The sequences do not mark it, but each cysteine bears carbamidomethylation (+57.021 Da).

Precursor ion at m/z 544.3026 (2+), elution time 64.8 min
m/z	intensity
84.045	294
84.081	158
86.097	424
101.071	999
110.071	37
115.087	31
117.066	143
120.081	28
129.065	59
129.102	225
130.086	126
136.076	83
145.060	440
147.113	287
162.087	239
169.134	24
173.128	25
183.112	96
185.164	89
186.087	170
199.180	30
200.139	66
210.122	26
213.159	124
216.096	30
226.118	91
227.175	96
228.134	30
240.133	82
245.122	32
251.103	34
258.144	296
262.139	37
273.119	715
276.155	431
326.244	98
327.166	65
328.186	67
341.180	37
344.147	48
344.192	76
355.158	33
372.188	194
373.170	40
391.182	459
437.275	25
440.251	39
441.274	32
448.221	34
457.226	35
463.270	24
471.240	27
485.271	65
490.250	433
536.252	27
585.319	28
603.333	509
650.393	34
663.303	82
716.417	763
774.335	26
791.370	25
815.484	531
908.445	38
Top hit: SGQVLLVDEK
ID confidence: secure, 99%
PTMs: none; Molecular formula: C47H82N12O17; Precursor mass error: -1.3 ppm; Share of listed intensity explained: 86%; Bonds covered: 8 of 9; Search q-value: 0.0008; Measured neutral mass: 1086.591 Da; Termini: one end was not made by the enzyme; Residues the ladder does not order: S1-G2
Fragment annotation: 84.045 imm(E-H2O), 84.081 imm(K-NH3), 86.097 imm(L/I), 101.071 imm(Q), 117.066 a2, 129.102 y1-H2O, 130.086 y1-NH3, 145.060 b2, 147.113 y1, 185.164 internal-VL-CO, 186.087 internal-GQ, 199.180 internal-LL-CO, 200.139 internal-QV-CO, 213.159 internal-VL, 227.175 internal-LL, 228.134 internal-QV, 245.122 a3, 258.144 y2-H2O, 273.119 b3, 276.155 y2, 326.244 internal-VLL, 328.186 internal-LVD, 344.147 internal-VDE, 344.192 a4, 355.158 b4-NH3, 372.188 b4, 373.170 y3-H2O, 391.182 y3, 457.226 internal-LVDE, 463.270 y8-H2O^2, 485.271 b5, 490.250 y4, 585.319 y5-H2O, 603.333 y5, 716.417 y6, 815.484 y7

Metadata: The proteins had been digested by trypsin. Instrument = Q Exactive Plus.